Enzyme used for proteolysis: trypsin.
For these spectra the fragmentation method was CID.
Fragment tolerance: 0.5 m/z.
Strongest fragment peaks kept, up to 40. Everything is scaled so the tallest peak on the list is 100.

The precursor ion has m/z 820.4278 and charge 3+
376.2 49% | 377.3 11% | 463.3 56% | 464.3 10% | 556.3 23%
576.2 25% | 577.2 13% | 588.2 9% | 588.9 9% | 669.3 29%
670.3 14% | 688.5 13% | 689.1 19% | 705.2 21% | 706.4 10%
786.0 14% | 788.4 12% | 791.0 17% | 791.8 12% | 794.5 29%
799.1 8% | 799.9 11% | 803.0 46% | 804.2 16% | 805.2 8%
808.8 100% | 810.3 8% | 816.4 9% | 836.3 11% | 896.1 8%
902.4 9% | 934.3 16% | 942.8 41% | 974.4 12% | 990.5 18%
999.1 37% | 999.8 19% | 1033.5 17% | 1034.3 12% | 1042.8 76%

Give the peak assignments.
y1 (376.2), y2 (463.3), y3 (576.2), y4 (705.2), y5 (836.3), y14 2+ (896.1), b4 (556.3), b5 (669.3), b6 (816.4), b8 (974.4), b10 2+ (588.2), b12 2+ (689.1), b16 2+ (942.8), b17 2+ (999.1), b18 2+ (1042.8), b18-H2O 2+ (1033.5), a6 (788.4), y1 isotope (377.3), y2 isotope (464.3), b5 isotope (670.3), y4 isotope (706.4)

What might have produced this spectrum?
[TMT6plex]-GGLVLFSANSNSSC[Carbamidomethyl]MELSK[TMT6plex] (prob. 99%)